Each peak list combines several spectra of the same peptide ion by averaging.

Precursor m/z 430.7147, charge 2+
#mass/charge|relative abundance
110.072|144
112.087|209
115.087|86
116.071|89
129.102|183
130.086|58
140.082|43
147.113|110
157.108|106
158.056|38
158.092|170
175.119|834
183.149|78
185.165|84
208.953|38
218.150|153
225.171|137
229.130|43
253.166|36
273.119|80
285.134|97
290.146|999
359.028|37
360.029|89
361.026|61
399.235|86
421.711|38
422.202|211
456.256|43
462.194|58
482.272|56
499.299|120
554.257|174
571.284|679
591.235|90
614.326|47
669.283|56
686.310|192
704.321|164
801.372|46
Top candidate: RIEGDDR - 99%
Modified residues: none
Formula: C33H57N13O14
Calculated mass: 859.4148 Da
Explained intensity: 70%
Taxon: Escherichia coli
Order not shown by the fragments: none
Marked peaks: 112.087 is imm R-NH3, 157.108 is y(1)-H2O, 158.092 is y(1)-NH3, 175.119 is y(1), 253.166 is b(2)-NH3, 273.119 is y(2)-NH3, 290.146 is y(2), 399.235 is b(3), 421.711 is precursor-H2O 2+, 422.202 is precursor-NH3 2+, 456.256 is b(4), 462.194 is y(4), 554.257 is b(5)-NH3, 571.284 is b(5), 591.235 is y(5), 669.283 is b(6)-NH3, 686.310 is b(6), 704.321 is y(6)

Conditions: organism=Escherichia coli. The fragmentation method was HCD.